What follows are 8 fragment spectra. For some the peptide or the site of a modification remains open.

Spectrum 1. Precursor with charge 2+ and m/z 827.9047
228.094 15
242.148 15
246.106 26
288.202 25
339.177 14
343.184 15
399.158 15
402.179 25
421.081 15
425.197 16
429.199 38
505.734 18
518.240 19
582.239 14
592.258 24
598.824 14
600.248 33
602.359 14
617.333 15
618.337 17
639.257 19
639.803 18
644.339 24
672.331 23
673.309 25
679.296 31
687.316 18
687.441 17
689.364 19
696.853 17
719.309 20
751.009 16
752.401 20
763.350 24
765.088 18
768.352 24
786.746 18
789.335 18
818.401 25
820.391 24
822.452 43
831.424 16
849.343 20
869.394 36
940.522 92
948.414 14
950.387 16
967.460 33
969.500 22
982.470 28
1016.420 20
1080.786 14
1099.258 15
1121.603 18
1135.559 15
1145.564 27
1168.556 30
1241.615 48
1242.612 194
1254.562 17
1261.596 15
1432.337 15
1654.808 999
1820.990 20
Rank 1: SSALQWLTPEQTSGK and a sodium ion in place of a proton (+21.982 Da), position not fixed by the fragments
Match confidence: 40%
Precursor neutral mass: 1653.795 Da
Fragment annotation:
228.094 15 b3-H2O
242.148 15 unknown
246.106 26 b3
288.202 25 unknown
339.177 14 unknown
343.184 15 unknown
399.158 15 unknown
402.179 25 unknown
421.081 15 unknown
425.197 16 unknown
429.199 38 unknown
505.734 18 unknown
518.240 19 unknown
582.239 14 unknown
592.258 24 unknown
598.824 14 unknown
600.248 33 unknown
602.359 14 unknown
617.333 15 unknown
618.337 17 unknown
639.257 19 unknown
639.803 18 y11-H2O^2+
644.339 24 unknown
672.331 23 unknown
673.309 25 unknown
679.296 31 unknown
687.316 18 unknown
687.441 17 unknown
689.364 19 unknown
696.853 17 y12-NH3^2+
719.309 20 unknown
751.009 16 unknown
752.401 20 unknown
763.350 24 unknown
765.088 18 unknown
768.352 24 y7
786.746 18 unknown
789.335 18 unknown
818.401 25 unknown
820.391 24 unknown
822.452 43 unknown
831.424 16 unknown
849.343 20 unknown
869.394 36 y8
940.522 92 unknown
948.414 14 unknown
950.387 16 unknown
967.460 33 unknown
969.500 22 unknown
982.470 28 y9
1016.420 20 unknown
1080.786 14 unknown
1099.258 15 unknown
1121.603 18 unknown
1135.559 15 b10
1145.564 27 unknown
1168.556 30 y10
1241.615 48 unknown
1242.612 194 unknown
1254.562 17 unknown
1261.596 15 unknown
1432.337 15 unknown
1654.808 999 parent
1820.990 20 unknown

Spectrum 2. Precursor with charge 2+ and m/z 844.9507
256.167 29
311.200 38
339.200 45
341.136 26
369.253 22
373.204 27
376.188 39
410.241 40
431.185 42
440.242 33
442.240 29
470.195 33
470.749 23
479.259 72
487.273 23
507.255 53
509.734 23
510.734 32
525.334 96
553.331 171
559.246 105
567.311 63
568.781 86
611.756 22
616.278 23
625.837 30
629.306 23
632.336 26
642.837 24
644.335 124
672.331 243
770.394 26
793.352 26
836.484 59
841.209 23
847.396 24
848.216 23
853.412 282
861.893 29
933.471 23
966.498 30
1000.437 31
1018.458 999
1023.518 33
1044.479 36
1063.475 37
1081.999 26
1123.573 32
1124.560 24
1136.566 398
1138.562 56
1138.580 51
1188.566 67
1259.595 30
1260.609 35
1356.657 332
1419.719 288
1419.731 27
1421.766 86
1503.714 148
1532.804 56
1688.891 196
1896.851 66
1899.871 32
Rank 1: VGLP(+15.99)GLP(+15.99)GLP(+15.99)GPSGPP(+15.99)GR
Match confidence: 35%
Precursor neutral mass: 1687.887 Da
Fragment annotation:
256.167 29 unknown
311.200 38 unknown
339.200 45 unknown
341.136 26 unknown
369.253 22 unknown
373.204 27 unknown
376.188 39 unknown
410.241 40 unknown
431.185 42 unknown
440.242 33 unknown
442.240 29 y4
470.195 33 unknown
470.749 23 unknown
479.259 72 unknown
487.273 23 unknown
507.255 53 unknown
509.734 23 unknown
510.734 32 unknown
525.334 96 a6
553.331 171 b6
559.246 105 unknown
567.311 63 internal P(+15.99)GLP(+15.99)GL
568.781 86 y12^2+
611.756 22 unknown
616.278 23 unknown
625.837 30 unknown
629.306 23 unknown
632.336 26 unknown
642.837 24 unknown
644.335 124 unknown
672.331 243 unknown
770.394 26 unknown
793.352 26 unknown
836.484 59 b9
841.209 23 unknown
847.396 24 unknown
848.216 23 unknown
853.412 282 y9
861.893 29 unknown
933.471 23 unknown
966.498 30 y10
1000.437 31 unknown
1018.458 999 unknown
1023.518 33 y11
1044.479 36 unknown
1063.475 37 unknown
1081.999 26 unknown
1123.573 32 unknown
1124.560 24 unknown
1136.566 398 y12
1138.562 56 unknown
1138.580 51 unknown
1188.566 67 unknown
1259.595 30 unknown
1260.609 35 unknown
1356.657 332 unknown
1419.719 288 y15
1419.731 27 unknown
1421.766 86 unknown
1503.714 148 unknown
1532.804 56 y16
1688.891 196 parent
1896.851 66 unknown
1899.871 32 unknown

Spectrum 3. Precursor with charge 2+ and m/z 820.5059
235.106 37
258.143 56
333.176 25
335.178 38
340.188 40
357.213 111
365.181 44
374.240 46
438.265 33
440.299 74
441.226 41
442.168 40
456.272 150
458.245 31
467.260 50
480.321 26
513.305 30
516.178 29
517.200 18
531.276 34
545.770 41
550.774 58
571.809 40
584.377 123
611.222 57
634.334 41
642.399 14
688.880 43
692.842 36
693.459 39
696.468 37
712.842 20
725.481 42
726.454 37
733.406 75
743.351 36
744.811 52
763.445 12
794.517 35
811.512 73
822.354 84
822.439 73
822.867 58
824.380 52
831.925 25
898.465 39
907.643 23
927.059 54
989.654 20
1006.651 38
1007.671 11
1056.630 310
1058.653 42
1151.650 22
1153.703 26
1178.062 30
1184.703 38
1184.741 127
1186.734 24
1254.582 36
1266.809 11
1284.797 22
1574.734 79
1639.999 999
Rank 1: KEVVKPLLVSTLGEK
Match confidence: 99%
Protein's organism: Mus musculus
Precursor neutral mass: 1638.997 Da
Fragment annotation:
235.106 37 unknown
258.143 56 b2
333.176 25 y3
335.178 38 unknown
340.188 40 b3-NH3
357.213 111 b3
365.181 44 unknown
374.240 46 unknown
438.265 33 b4-H2O
440.299 74 unknown
441.226 41 unknown
442.168 40 unknown
456.272 150 unknown
458.245 31 unknown
467.260 50 unknown
480.321 26 unknown
513.305 30 unknown
516.178 29 unknown
517.200 18 unknown
531.276 34 unknown
545.770 41 unknown
550.774 58 unknown
571.809 40 unknown
584.377 123 b5
611.222 57 unknown
634.334 41 y6
642.399 14 y12^2+
688.880 43 unknown
692.842 36 unknown
693.459 39 unknown
696.468 37 unknown
712.842 20 unknown
725.481 42 unknown
726.454 37 unknown
733.406 75 y7
743.351 36 unknown
744.811 52 unknown
763.445 12 unknown
794.517 35 b7
811.512 73 unknown
822.354 84 unknown
822.439 73 unknown
822.867 58 unknown
824.380 52 unknown
831.925 25 unknown
898.465 39 unknown
907.643 23 unknown
927.059 54 unknown
989.654 20 b9-NH3
1006.651 38 b9
1007.671 11 unknown
1056.630 310 y10
1058.653 42 unknown
1151.650 22 unknown
1153.703 26 unknown
1178.062 30 unknown
1184.703 38 unknown
1184.741 127 y11
1186.734 24 unknown
1254.582 36 unknown
1266.809 11 unknown
1284.797 22 unknown
1574.734 79 unknown
1639.999 999 parent

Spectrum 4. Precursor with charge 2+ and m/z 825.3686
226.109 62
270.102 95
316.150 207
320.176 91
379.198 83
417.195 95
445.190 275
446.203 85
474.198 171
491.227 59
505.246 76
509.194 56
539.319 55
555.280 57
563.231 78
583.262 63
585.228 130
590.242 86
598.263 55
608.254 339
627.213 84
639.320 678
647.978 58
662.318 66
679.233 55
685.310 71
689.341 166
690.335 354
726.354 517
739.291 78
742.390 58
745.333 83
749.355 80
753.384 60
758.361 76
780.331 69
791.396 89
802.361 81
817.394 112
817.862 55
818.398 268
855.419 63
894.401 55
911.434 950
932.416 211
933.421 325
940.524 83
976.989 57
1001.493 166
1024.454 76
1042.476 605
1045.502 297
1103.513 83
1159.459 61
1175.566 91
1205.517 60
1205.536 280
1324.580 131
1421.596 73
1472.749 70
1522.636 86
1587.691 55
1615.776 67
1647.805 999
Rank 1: SDLEYMGQSPGFYR
Match confidence: 90%
Protein's organism: Mus musculus
Precursor neutral mass: 1648.723 Da
Fragment annotation:
226.109 62 unknown
270.102 95 unknown
316.150 207 b3
320.176 91 unknown
379.198 83 unknown
417.195 95 a4
445.190 275 b4
446.203 85 unknown
474.198 171 unknown
491.227 59 unknown
505.246 76 unknown
509.194 56 unknown
539.319 55 unknown
555.280 57 unknown
563.231 78 unknown
583.262 63 unknown
585.228 130 unknown
590.242 86 b5-H2O
598.263 55 unknown
608.254 339 b5
627.213 84 unknown
639.320 678 y5
647.978 58 unknown
662.318 66 unknown
679.233 55 unknown
685.310 71 unknown
689.341 166 unknown
690.335 354 unknown
726.354 517 y6
739.291 78 b6
742.390 58 unknown
745.333 83 unknown
749.355 80 unknown
753.384 60 unknown
758.361 76 unknown
780.331 69 unknown
791.396 89 unknown
802.361 81 unknown
817.394 112 unknown
817.862 55 unknown
818.398 268 unknown
855.419 63 unknown
894.401 55 y8-NH3
911.434 950 y8
932.416 211 unknown
933.421 325 unknown
940.524 83 unknown
976.989 57 unknown
1001.493 166 unknown
1024.454 76 y9-H2O
1042.476 605 y9
1045.502 297 unknown
1103.513 83 unknown
1159.459 61 unknown
1175.566 91 unknown
1205.517 60 unknown
1205.536 280 y10
1324.580 131 unknown
1421.596 73 unknown
1472.749 70 unknown
1522.636 86 unknown
1587.691 55 unknown
1615.776 67 unknown
1647.805 999 unknown

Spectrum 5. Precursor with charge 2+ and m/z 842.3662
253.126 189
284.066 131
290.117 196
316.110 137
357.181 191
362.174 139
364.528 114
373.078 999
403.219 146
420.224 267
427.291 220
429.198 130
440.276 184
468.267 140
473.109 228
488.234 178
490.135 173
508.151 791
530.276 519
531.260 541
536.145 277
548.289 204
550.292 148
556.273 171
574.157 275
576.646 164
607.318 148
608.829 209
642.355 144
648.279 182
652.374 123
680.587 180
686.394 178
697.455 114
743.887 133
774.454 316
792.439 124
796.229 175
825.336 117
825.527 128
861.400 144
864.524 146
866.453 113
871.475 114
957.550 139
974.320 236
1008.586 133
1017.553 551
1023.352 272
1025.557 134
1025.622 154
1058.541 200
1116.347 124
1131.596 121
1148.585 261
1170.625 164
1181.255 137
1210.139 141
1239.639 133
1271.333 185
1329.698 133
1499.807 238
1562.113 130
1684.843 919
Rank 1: C(+57.02)DN(-17.03)YMENLLQC(+57.02)IK
Match confidence: 75%
Precursor neutral mass: 1682.718 Da
Fragment annotation:
253.126 189 unknown
284.066 131 unknown
290.117 196 unknown
316.110 137 unknown
357.181 191 internal ENL
362.174 139 unknown
364.528 114 unknown
373.078 999 b3
403.219 146 unknown
420.224 267 y3
427.291 220 unknown
429.198 130 unknown
440.276 184 unknown
468.267 140 unknown
473.109 228 unknown
488.234 178 unknown
490.135 173 unknown
508.151 791 a4
530.276 519 y4-H2O
531.260 541 y4-NH3
536.145 277 b4
548.289 204 y4
550.292 148 unknown
556.273 171 unknown
574.157 275 unknown
576.646 164 unknown
607.318 148 unknown
608.829 209 unknown
642.355 144 unknown
648.279 182 unknown
652.374 123 unknown
680.587 180 unknown
686.394 178 unknown
697.455 114 unknown
743.887 133 unknown
774.454 316 y6
792.439 124 unknown
796.229 175 b6
825.336 117 unknown
825.527 128 unknown
861.400 144 unknown
864.524 146 unknown
866.453 113 unknown
871.475 114 y7-NH3
957.550 139 unknown
974.320 236 unknown
1008.586 133 unknown
1017.553 551 y8
1023.352 272 b8
1025.557 134 unknown
1025.622 154 unknown
1058.541 200 unknown
1116.347 124 unknown
1131.596 121 unknown
1148.585 261 y9
1170.625 164 unknown
1181.255 137 unknown
1210.139 141 unknown
1239.639 133 unknown
1271.333 185 unknown
1329.698 133 unknown
1499.807 238 unknown
1562.113 130 unknown
1684.843 919 unknown

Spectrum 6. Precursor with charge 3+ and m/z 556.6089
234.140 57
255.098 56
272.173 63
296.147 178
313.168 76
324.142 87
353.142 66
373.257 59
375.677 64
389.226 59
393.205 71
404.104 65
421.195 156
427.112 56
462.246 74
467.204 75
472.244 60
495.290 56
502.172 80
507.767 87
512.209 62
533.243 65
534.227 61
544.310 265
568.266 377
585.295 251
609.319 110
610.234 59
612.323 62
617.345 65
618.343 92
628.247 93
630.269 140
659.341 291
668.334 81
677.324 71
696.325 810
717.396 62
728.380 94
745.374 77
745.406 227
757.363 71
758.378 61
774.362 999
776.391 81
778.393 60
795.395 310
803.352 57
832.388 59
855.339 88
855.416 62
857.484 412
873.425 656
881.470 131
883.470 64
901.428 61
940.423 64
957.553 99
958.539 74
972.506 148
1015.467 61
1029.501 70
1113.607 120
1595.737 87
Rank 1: HWPFQVVN(+0.98)DGDKPK
Match confidence: 99%
Precursor neutral mass: 1666.805 Da
Fragment annotation:
234.140 57 unknown
255.098 56 unknown
272.173 63 unknown
296.147 178 a2
313.168 76 unknown
324.142 87 b2
353.142 66 unknown
373.257 59 unknown
375.677 64 unknown
389.226 59 unknown
393.205 71 a3
404.104 65 unknown
421.195 156 b3
427.112 56 unknown
462.246 74 unknown
467.204 75 unknown
472.244 60 unknown
495.290 56 unknown
502.172 80 unknown
507.767 87 unknown
512.209 62 unknown
533.243 65 unknown
534.227 61 unknown
544.310 265 y5
568.266 377 b4
585.295 251 unknown
609.319 110 unknown
610.234 59 unknown
612.323 62 unknown
617.345 65 unknown
618.343 92 unknown
628.247 93 unknown
630.269 140 unknown
659.341 291 y6
668.334 81 a5
677.324 71 unknown
696.325 810 b5
717.396 62 unknown
728.380 94 unknown
745.374 77 unknown
745.406 227 unknown
757.363 71 y13-NH3^2+
758.378 61 unknown
774.362 999 y7
776.391 81 unknown
778.393 60 unknown
795.395 310 b6
803.352 57 unknown
832.388 59 unknown
855.339 88 unknown
855.416 62 y8-H2O
857.484 412 unknown
873.425 656 y8
881.470 131 unknown
883.470 64 unknown
901.428 61 unknown
940.423 64 unknown
957.553 99 unknown
958.539 74 unknown
972.506 148 y9
1015.467 61 unknown
1029.501 70 unknown
1113.607 120 unknown
1595.737 87 unknown

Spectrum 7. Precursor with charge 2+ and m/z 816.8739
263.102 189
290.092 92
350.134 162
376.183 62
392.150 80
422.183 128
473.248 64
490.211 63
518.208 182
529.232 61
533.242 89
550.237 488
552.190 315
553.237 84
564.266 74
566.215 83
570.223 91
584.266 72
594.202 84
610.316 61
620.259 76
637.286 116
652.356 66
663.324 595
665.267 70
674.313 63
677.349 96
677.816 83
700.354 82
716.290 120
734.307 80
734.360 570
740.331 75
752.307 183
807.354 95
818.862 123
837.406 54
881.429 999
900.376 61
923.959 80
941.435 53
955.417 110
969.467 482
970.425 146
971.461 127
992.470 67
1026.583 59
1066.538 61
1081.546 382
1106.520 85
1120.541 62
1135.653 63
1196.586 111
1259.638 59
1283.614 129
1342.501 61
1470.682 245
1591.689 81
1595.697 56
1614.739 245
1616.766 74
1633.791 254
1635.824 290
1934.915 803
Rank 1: FDSSDLSFAIQC(+57.02)SR
Match confidence: 99%
Protein's organism: Mus musculus
Precursor neutral mass: 1631.733 Da
Fragment annotation:
263.102 189 b2
290.092 92 unknown
350.134 162 b3
376.183 62 unknown
392.150 80 unknown
422.183 128 y3
473.248 64 unknown
490.211 63 unknown
518.208 182 unknown
529.232 61 unknown
533.242 89 unknown
550.237 488 y4
552.190 315 b5
553.237 84 unknown
564.266 74 unknown
566.215 83 unknown
570.223 91 unknown
584.266 72 unknown
594.202 84 unknown
610.316 61 unknown
620.259 76 unknown
637.286 116 a6
652.356 66 unknown
663.324 595 y5
665.267 70 b6
674.313 63 unknown
677.349 96 unknown
677.816 83 unknown
700.354 82 unknown
716.290 120 unknown
734.307 80 b7-H2O
734.360 570 y6
740.331 75 unknown
752.307 183 b7
807.354 95 unknown
818.862 123 unknown
837.406 54 unknown
881.429 999 y7
900.376 61 unknown
923.959 80 unknown
941.435 53 unknown
955.417 110 unknown
969.467 482 unknown
970.425 146 b9
971.461 127 unknown
992.470 67 unknown
1026.583 59 unknown
1066.538 61 unknown
1081.546 382 y9
1106.520 85 unknown
1120.541 62 unknown
1135.653 63 unknown
1196.586 111 y10
1259.638 59 unknown
1283.614 129 y11
1342.501 61 unknown
1470.682 245 unknown
1591.689 81 unknown
1595.697 56 unknown
1614.739 245 unknown
1616.766 74 unknown
1633.791 254 unknown
1635.824 290 unknown
1934.915 803 unknown

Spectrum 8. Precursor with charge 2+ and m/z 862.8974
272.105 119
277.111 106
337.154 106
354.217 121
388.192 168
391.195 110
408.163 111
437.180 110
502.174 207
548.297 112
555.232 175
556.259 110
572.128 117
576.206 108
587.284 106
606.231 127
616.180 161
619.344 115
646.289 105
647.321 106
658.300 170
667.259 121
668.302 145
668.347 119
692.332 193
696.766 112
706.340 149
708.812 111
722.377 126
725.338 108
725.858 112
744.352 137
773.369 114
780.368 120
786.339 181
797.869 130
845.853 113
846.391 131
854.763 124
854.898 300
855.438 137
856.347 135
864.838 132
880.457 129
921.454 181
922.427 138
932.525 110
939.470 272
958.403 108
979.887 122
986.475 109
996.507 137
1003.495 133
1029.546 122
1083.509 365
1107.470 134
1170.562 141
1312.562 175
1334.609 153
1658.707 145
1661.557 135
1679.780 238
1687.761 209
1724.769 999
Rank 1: GHVPGVASSFGSSYGNTT
Match confidence: 65%
Precursor neutral mass: 1723.780 Da
Fragment annotation:
272.105 119 unknown
277.111 106 unknown
337.154 106 unknown
354.217 121 unknown
388.192 168 unknown
391.195 110 unknown
408.163 111 unknown
437.180 110 unknown
502.174 207 unknown
548.297 112 unknown
555.232 175 y5
556.259 110 unknown
572.128 117 unknown
576.206 108 unknown
587.284 106 unknown
606.231 127 unknown
616.180 161 unknown
619.344 115 unknown
646.289 105 unknown
647.321 106 unknown
658.300 170 b14-H2O^2+
667.259 121 unknown
668.302 145 unknown
668.347 119 unknown
692.332 193 unknown
696.766 112 unknown
706.340 149 unknown
708.812 111 unknown
722.377 126 unknown
725.338 108 unknown
725.858 112 unknown
744.352 137 unknown
773.369 114 unknown
780.368 120 unknown
786.339 181 y8
797.869 130 unknown
845.853 113 unknown
846.391 131 unknown
854.763 124 unknown
854.898 300 unknown
855.438 137 unknown
856.347 135 unknown
864.838 132 unknown
880.457 129 unknown
921.454 181 b10-H2O
922.427 138 unknown
932.525 110 unknown
939.470 272 b10
958.403 108 unknown
979.887 122 unknown
986.475 109 unknown
996.507 137 b11
1003.495 133 unknown
1029.546 122 unknown
1083.509 365 b12
1107.470 134 y11
1170.562 141 b13
1312.562 175 unknown
1334.609 153 y14
1658.707 145 unknown
1661.557 135 unknown
1679.780 238 unknown
1687.761 209 unknown
1724.769 999 unknown

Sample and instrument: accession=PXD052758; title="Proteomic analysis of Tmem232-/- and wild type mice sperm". In terms of species, the sample is from Mus musculus. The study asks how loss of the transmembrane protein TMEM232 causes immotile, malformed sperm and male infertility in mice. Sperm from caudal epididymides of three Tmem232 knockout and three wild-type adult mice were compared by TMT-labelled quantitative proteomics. Digestion enzyme: trypsin. Instrument used: timsTOF Pro. The peak lists were processed by MaxQuant, which moves fragments of known charge to their 1+ m/z.